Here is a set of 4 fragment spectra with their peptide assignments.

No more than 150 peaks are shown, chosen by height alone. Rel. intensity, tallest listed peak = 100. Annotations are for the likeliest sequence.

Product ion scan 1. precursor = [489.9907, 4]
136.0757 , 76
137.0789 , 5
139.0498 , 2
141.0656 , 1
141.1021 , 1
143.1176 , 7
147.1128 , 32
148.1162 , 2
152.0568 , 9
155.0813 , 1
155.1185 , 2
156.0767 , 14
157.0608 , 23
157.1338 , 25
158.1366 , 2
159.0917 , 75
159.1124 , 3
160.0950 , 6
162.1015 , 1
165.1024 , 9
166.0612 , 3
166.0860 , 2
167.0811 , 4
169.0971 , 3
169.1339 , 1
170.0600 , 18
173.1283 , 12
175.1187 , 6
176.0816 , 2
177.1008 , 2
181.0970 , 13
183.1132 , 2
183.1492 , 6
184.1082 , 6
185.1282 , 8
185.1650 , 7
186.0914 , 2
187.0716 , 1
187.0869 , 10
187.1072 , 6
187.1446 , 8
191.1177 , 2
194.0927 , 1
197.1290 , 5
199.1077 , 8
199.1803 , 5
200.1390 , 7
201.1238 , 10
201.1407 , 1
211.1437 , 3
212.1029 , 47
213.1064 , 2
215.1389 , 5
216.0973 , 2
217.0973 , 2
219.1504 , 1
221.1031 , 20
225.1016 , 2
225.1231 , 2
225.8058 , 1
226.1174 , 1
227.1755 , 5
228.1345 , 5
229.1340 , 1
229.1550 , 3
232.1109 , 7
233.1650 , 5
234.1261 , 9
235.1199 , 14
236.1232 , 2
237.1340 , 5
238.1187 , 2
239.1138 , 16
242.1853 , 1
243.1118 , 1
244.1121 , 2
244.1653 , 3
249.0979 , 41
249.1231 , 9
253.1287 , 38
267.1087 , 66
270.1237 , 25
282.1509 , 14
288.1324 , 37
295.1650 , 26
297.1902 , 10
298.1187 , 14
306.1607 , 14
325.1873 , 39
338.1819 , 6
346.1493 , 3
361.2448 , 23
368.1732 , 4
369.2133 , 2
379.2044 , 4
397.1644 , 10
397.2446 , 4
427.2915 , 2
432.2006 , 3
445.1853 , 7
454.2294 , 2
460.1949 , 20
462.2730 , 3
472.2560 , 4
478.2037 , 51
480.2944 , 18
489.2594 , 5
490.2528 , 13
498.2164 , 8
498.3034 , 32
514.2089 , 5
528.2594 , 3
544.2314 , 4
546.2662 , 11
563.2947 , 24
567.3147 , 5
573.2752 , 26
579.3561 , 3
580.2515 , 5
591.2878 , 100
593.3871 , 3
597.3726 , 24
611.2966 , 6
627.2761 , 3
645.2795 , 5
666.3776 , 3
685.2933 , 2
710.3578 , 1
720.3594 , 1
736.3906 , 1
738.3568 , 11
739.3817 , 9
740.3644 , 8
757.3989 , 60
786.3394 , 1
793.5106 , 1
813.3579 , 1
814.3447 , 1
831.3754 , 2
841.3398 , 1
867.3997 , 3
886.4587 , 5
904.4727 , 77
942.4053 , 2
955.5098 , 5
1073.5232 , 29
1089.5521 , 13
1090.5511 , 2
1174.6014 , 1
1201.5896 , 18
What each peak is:
* 147.1128 = y1
* 148.1162 = y1+i
* 159.0917 = imm. W
* 160.0950 = imm. W+i
* 184.1082 = internal PN-28
* 187.1446 = internal TL-28
* 197.1290 = internal TL-18
* 200.1390 = internal NL-28
* 201.1407 = internal NL-28+i
* 212.1029 = internal PN
* 213.1064 = internal PN+i
* 215.1389 = internal TL
* 228.1345 = internal NL
* 235.1199 = internal HP
* 236.1232 = internal HP+i
* 237.1340 = internal VH
* 239.1138 = a2
* 242.1853 = y2-18
* 249.0979 = b2-18
* 267.1087 = b2
* 325.1873 = internal PNL
* 338.1819 = internal VHT
* 346.1493 = b3-18
* 361.2448 = y3
* 379.2044 = y6^2
* 397.1644 = internal C[+57.0215]VH
* 460.1949 = b4-18
* 472.2560 = internal PNLF
* 478.2037 = b4
* 480.2944 = y4-18
* 498.2164 = internal C[+57.0215]VHT
* 498.3034 = y4
* 544.2314 = internal FC[+57.0215]VH
* 563.2947 = a5
* 573.2752 = b5-18
* 579.3561 = y5-18
* 591.2878 = b5
* 597.3726 = y5
* 710.3578 = a6
* 738.3568 = b6
* 757.3989 = y6
* 867.3997 = b7
* 886.4587 = y7-18
* 904.4727 = y7
* 1073.5232 = y8-17
* 1201.5896 = y9-18
ID: EHPNLFEWFC[+57.0215]VHTLK, 0.99
Bonds covered: 11 of 14; Order not shown by the fragments: E1-H2, P3-N4, T13-L14

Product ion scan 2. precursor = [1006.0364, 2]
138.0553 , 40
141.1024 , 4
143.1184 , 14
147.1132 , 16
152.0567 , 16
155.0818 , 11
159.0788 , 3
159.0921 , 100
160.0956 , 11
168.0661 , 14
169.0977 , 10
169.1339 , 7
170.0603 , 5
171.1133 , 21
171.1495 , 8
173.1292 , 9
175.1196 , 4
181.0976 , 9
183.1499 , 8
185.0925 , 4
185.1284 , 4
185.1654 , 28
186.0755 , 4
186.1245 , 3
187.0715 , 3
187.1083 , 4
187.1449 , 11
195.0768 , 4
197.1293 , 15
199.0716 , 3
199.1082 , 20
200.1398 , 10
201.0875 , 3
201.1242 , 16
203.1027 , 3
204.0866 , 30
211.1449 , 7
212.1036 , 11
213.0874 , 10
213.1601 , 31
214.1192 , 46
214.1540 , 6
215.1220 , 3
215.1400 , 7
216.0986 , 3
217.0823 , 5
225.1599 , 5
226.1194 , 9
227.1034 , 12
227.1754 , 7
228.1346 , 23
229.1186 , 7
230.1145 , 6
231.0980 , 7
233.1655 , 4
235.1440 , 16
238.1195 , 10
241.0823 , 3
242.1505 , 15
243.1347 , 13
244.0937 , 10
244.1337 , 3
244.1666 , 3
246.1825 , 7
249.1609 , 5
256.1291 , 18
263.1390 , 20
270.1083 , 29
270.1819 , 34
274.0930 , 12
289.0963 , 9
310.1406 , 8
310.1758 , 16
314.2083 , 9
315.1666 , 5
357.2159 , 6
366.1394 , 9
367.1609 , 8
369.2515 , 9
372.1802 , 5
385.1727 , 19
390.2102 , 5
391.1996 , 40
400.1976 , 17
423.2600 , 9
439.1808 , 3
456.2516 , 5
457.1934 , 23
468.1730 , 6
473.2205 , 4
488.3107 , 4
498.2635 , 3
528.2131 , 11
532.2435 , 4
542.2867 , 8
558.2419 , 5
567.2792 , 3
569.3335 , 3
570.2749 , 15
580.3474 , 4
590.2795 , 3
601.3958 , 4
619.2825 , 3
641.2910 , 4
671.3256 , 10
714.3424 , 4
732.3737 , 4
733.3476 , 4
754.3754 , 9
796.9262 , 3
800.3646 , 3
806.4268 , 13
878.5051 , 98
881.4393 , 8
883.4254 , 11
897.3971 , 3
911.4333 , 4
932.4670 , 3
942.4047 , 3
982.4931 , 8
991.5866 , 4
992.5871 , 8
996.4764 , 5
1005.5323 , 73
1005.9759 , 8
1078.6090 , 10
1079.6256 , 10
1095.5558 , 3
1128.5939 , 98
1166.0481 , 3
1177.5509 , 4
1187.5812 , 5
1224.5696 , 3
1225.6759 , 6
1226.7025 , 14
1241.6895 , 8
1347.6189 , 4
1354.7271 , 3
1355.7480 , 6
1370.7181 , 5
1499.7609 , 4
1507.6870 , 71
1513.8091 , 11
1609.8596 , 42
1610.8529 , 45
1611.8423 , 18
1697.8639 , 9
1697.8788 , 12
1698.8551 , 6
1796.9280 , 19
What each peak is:
* 147.1132 = y1
* 159.0921 = imm. W
* 160.0956 = imm. W+i
* 185.1654 = a2
* 213.1601 = b2
* 246.1825 = y2
* 314.2083 = b3
* 357.2159 = y3-18
* 372.1802 = internal EEL
* 457.1934 = internal PTEE
* 488.3107 = y4
* 528.2131 = internal PEWD
* 570.2749 = internal PTEEL
* 601.3958 = y5
* 641.2910 = internal PEWDI
* 754.3754 = internal PEWDII
* 1128.5939 = y9
* 1241.6895 = y10
* 1370.7181 = y11
* 1499.7609 = y12
* 1697.8639 = y14
* 1698.8551 = y14+i
ID: LVTPTEELPEWDIIEVK, 0.99
Bonds covered: 10 of 16; Order not shown by the fragments: L1-V2, P4-T5, P9-D12, I14-E15

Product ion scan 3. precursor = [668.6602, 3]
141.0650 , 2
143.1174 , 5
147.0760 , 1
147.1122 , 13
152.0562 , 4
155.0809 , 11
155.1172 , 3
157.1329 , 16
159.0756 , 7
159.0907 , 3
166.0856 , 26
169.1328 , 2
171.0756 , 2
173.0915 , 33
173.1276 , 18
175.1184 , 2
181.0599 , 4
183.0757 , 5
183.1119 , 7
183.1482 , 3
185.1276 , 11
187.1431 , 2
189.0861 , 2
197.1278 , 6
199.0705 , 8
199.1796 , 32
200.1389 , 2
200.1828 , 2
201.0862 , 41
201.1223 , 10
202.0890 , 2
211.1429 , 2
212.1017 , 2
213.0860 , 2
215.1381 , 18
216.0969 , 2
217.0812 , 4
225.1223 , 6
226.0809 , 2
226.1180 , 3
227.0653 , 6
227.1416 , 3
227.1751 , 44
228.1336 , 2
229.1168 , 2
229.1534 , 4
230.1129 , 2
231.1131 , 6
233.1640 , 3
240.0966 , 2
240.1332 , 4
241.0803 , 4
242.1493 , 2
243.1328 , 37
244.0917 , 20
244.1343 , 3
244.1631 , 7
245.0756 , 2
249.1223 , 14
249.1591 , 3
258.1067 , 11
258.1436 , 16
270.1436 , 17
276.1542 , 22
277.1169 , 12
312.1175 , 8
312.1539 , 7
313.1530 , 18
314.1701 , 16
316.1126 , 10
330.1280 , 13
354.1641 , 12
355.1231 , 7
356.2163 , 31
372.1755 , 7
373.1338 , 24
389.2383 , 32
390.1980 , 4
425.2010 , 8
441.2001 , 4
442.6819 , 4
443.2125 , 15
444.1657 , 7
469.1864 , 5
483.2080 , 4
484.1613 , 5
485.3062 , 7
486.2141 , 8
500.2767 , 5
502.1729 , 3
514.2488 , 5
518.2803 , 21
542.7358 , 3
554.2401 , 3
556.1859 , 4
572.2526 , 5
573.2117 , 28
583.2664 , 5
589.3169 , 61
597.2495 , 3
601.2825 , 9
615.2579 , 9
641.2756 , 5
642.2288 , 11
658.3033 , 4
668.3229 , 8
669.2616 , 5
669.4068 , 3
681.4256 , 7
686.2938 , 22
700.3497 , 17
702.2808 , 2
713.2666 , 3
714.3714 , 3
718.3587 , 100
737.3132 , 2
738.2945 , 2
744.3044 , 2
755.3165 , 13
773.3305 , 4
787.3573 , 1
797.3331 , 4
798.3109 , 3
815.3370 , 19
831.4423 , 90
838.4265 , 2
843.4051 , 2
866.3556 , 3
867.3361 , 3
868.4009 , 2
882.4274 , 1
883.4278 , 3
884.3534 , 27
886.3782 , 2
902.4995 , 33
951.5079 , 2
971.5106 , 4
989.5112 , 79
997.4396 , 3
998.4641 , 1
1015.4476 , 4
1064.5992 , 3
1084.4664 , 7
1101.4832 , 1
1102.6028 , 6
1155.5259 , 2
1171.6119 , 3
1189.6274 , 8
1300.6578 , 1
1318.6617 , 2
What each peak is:
* 141.0650 = internal SA-18
* 147.1122 = y1
* 157.1329 = internal AI-28
* 159.0756 = internal SA
* 173.0915 = a2
* 173.1276 = internal SL-28
* 183.0757 = b2-18
* 183.1119 = internal SL-18
* 185.1276 = internal AI
* 189.0861 = internal ES-28
* 199.0705 = internal ES-18
* 201.0862 = b2
* 201.1223 = internal SL
* 202.0890 = b2+i
* 215.1381 = internal EL-28
* 216.0969 = internal DQ-28
* 217.0812 = internal ES
* 225.1223 = internal EL-18
* 227.0653 = internal ED-18
* 230.1129 = internal QE-28
* 240.0966 = internal QE-18
* 243.1328 = internal EL
* 244.0917 = internal DQ
* 244.1343 = internal EL+i
* 245.0756 = internal ED
* 258.1067 = internal QE
* 258.1436 = y2-18
* 276.1542 = y2
* 312.1175 = internal EAE-18
* 314.1701 = internal AIE
* 316.1126 = b3
* 330.1280 = internal EAE
* 354.1641 = internal ELE-18
* 355.1231 = internal EDQ-18
* 372.1755 = internal ELE
* 373.1338 = internal EDQ
* 389.2383 = y3
* 443.2125 = internal IEAE
* 444.1657 = b4
* 486.2141 = internal DQEL
* 502.1729 = internal EDQE
* 518.2803 = y4
* 556.1859 = b5-17
* 573.2117 = b5
* 589.3169 = y5
* 658.3033 = a6
* 686.2938 = b6
* 700.3497 = y6-18
* 718.3587 = y6
* 797.3331 = b7-18
* 798.3109 = b7-17
* 815.3370 = b7
* 831.4423 = y7
* 884.3534 = b8-18
* 989.5112 = y9
* 997.4396 = b9-18
* 1015.4476 = b9
* 1084.4664 = b10-18
* 1102.6028 = y10
* 1171.6119 = y11-18
* 1189.6274 = y11
* 1300.6578 = y12-18
* 1318.6617 = y12
ID: AEDQELESLSAIEAELEK, 0.99
Bonds covered: 15 of 17; Order not shown by the fragments: A1-E2, S10-A11

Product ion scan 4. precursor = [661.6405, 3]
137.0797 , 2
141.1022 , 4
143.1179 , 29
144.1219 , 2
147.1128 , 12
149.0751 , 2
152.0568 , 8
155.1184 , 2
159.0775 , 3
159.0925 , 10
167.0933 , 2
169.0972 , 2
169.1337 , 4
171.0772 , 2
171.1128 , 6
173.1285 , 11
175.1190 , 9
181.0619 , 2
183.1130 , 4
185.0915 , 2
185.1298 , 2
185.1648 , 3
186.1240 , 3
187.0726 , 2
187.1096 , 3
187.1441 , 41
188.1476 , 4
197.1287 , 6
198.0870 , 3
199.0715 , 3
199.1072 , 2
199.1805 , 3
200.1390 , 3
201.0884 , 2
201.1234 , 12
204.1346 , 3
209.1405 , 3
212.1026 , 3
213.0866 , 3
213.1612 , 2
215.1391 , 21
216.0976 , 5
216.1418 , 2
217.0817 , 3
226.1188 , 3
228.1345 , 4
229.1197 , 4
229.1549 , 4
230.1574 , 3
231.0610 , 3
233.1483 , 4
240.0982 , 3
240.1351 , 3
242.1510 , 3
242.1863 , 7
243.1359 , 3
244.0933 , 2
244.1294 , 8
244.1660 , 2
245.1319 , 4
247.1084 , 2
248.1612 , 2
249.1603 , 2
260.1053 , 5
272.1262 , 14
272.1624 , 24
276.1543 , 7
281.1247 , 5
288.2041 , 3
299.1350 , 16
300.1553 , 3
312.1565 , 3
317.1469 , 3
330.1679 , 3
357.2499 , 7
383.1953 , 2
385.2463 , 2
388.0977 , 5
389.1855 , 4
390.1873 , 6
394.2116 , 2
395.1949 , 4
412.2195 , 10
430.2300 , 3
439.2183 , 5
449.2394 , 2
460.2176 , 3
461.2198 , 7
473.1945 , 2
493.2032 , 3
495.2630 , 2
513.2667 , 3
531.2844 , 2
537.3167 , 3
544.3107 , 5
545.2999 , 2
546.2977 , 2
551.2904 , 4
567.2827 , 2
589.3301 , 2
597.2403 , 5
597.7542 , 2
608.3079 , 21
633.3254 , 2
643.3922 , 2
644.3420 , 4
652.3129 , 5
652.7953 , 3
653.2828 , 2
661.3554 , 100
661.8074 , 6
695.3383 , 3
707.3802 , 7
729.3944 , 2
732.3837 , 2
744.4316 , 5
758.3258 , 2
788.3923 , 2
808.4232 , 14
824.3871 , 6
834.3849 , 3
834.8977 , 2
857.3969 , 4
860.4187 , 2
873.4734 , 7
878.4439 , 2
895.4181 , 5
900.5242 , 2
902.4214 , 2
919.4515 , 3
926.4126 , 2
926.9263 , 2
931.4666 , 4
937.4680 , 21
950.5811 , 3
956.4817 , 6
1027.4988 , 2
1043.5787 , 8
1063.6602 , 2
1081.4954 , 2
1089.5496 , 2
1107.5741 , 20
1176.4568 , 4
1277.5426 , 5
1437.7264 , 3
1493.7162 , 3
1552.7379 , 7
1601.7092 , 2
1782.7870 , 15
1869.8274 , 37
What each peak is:
* 147.1128 = y1
* 159.0925 = imm. W
* 173.1285 = a2
* 183.1130 = b2-18
* 201.1234 = b2
* 276.1543 = y2
* 439.2183 = y3
* 567.2827 = y4
* 695.3383 = y5
* 824.3871 = y6
* 834.3849 = y13^2
* 895.4181 = y7
* 902.4214 = b8
* 926.4126 = y15-18^2
* 1081.4954 = y8
* 1437.7264 = y11
* 1552.7379 = y12
* 1782.7870 = y14
* 1869.8274 = y15
ID: LSDDDRVTWAEQQYEK, 0.99
Bonds covered: 13 of 15; Order not shown by the fragments: R6-T8

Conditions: organism=Mus musculus. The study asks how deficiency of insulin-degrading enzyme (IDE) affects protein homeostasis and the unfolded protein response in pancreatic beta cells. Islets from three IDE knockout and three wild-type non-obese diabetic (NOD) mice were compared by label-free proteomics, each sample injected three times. Digestion protease: trypsin. What were the spectra measured on? timsTOF. Note that fragments of known charge are reported as if singly charged.